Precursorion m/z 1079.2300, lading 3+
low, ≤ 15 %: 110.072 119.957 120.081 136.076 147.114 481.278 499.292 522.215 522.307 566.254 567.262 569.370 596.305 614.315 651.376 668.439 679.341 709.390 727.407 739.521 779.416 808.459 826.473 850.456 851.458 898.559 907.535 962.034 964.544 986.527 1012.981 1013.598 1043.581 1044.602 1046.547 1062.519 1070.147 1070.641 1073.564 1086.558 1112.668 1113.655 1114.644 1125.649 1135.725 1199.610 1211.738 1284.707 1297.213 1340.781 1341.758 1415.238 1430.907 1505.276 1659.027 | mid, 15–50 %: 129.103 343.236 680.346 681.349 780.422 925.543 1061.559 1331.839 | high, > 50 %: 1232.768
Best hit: DYKDFDMNGNKVGIGQLEVVDLSILEPVK (probable, 90%)
Modifications: none
Bonds covered: 6 of 28
Protein: inorganic diphosphatase (ppaC, Q72BJ9)
Location: 201-229
Protein's organism: Nitratidesulfovibrio vulgaris
Peak assignments:
y1	147.114
y3	343.236
y9	1013.598
y10	1112.668
y11	1211.738
y12	1340.781
b18++	1012.981
b19++	1062.519
y1-H2O	129.103
parent-NH3+++	1073.564
imm F	120.081
imm Y	136.076
Likely also present: EQKIDLVVPGPELPLVLGLK/2 at m/z 1079.15, with b4 499.292, b6 727.407, b7 826.473, b8 925.543, y11 1135.725, y12 1232.768, y13 1331.839, y14 1430.907, y16 1659.027

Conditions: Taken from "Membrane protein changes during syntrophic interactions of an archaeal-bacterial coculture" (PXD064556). The study covers Nitratidesulfovibrio vulgaris str. Hildenborough and Methanococcus maripaludis S2. The sample: material: whole cells; medium: CCMA medium, anaerobic, 37 °C; time: stationary phase. Digestion protease: trypsin. Acquired on Orbitrap Exploris 480 with HCD.